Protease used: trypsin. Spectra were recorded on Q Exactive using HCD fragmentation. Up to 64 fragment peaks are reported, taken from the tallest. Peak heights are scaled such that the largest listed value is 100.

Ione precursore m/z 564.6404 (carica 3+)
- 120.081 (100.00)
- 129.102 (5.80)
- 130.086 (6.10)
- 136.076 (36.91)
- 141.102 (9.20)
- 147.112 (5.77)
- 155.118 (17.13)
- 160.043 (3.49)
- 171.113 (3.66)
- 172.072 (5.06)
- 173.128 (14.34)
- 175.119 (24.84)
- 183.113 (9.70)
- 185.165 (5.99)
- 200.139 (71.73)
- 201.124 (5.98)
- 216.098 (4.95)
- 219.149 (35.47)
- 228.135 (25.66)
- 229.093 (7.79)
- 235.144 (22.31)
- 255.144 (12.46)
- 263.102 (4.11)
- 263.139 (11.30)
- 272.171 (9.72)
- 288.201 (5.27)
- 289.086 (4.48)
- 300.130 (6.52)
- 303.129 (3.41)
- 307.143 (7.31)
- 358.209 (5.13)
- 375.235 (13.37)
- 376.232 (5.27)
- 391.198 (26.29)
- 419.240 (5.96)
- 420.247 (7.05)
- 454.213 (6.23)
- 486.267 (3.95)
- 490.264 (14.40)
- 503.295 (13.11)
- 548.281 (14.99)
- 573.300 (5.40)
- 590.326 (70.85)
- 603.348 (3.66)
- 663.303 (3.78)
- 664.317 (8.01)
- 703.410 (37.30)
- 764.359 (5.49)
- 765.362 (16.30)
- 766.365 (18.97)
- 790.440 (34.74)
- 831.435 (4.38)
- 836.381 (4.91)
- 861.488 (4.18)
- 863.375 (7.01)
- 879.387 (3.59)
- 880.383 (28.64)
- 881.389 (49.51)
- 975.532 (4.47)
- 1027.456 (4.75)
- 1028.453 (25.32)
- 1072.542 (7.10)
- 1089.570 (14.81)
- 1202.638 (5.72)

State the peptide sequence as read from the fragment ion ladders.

Charge 3+ and m/z 564.6404 put the neutral mass of the precursor at 1690.899 Da.

The y-ion series, read from the C-terminus, with a start of 19.018 (water plus a proton):
y1 175.119: +156.101 = R
y2 288.201: +113.082 = L/I
y3 375.235: +87.034 = S
y4 503.295: +128.060 = Q
y5 590.326: +87.031 = S
y6 703.410: +113.084 = L/I
y7 790.440: +87.030 = S
y8 861.488: +71.048 = A
y9 975.532: +114.044 = N
y ion 1089.570: +114.038 = possibly N, or G + G
y ion 1202.638: +113.068 = L/I
Going from the last y ion to the whole peptide (MH+): 489.27 = an open gap

The b series is read from the N-terminus and starts from a proton (1.007):
b2 228.135: +227.128 = tentatively A + R, or L/I + N, or Q + V, order unknown
b3 391.198: +163.063 = Y
b4 490.264: +99.066 = V
b5 603.348: +113.084 = L/I
b ion 831.435: +228.087 = tentatively M + P, or N + N, order unknown

That gives [gap 227.128]YVL[gap 114.038]NASLSQSLR; these steps do not settle the rest. L stands for leucine or isoleucine, which have the same mass.

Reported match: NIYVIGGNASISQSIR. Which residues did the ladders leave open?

The gap of 227.128 is NI, calculated 227.127.
The gap of 114.038 is GG, calculated 114.043.
Peptide mass: 1690.900 Da (calculated).

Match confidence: 99%
Peak identities: 175.119 y1, 288.201 y2, 375.235 y3, 503.295 y4, 590.326 y5, 703.410 y6, 790.440 y7, 861.488 y8, 975.532 y9, 1089.570 y11, 1202.638 y12, 228.135 b2, 391.198 b3, 490.264 b4, 603.348 b5, 831.435 b8, 358.209 y3-NH3, 486.267 y4-NH3, 573.300 y5-NH3, 1072.542 y11-NH3, 200.139 a2, 171.113 int(IG), 172.072 int(GN), 173.128 int(SI-CO), 183.113 int(SI-H2O), 201.124 int(SI), 216.098 int(SQ), 229.093 int(GGN), 235.144 int(YV-CO), 263.139 int(YV), 300.130 int(GGNA), 303.129 int(SQS), 136.076 Imm-Y